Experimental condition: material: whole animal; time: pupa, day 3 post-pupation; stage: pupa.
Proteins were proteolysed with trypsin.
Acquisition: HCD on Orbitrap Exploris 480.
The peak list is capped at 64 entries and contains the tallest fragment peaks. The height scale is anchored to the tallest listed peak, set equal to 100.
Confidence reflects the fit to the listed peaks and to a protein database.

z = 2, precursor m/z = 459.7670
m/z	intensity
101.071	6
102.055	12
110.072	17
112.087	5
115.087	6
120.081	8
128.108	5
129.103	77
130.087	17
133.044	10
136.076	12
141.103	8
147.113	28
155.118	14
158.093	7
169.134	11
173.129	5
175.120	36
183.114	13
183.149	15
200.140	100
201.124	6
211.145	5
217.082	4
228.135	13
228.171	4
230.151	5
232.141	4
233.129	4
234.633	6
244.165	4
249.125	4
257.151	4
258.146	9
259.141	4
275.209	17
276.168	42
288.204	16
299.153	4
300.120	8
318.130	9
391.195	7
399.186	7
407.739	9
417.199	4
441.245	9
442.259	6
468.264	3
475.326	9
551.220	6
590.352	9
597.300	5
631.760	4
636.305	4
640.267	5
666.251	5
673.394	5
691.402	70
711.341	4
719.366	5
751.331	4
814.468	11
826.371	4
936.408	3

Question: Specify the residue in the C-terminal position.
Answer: K, that is, lysine.

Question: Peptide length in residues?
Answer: It has 8 residues.

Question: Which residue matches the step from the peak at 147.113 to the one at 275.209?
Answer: Spacing 128.096 -> lysine (K), residue mass 128.095.

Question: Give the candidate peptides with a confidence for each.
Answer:
  NITDTVKK (confidence 0.95)

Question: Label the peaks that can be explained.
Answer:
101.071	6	?
102.055	12	?
110.072	17	?
112.087	5	?
115.087	6	?
120.081	8	?
128.108	5	?
129.103	77	y1-H2O+
130.087	17	y1-NH3+
133.044	10	?
136.076	12	?
141.103	8	?
147.113	28	y1+
155.118	14	?
158.093	7	?
169.134	11	?
173.129	5	?
175.120	36	?
183.114	13	?
183.149	15	?
200.140	100	a2+
201.124	6	?
211.145	5	?
217.082	4	?
228.135	13	b2+
228.171	4	?
230.151	5	?
232.141	4	?
233.129	4	?
234.633	6	?
244.165	4	?
249.125	4	?
257.151	4	?
258.146	9	?
259.141	4	?
275.209	17	y2+
276.168	42	?
288.204	16	?
299.153	4	?
300.120	8	int TDT-H2O
318.130	9	int TDT
391.195	7	?
399.186	7	?
407.739	9	?
417.199	4	int TDTV
441.245	9	?
442.259	6	?
468.264	3	?
475.326	9	y4+
551.220	6	?
590.352	9	y5+
597.300	5	?
631.760	4	?
636.305	4	?
640.267	5	?
666.251	5	?
673.394	5	y6-H2O+
691.402	70	y6+
711.341	4	?
719.366	5	?
751.331	4	?
814.468	11	?
826.371	4	?
936.408	3	?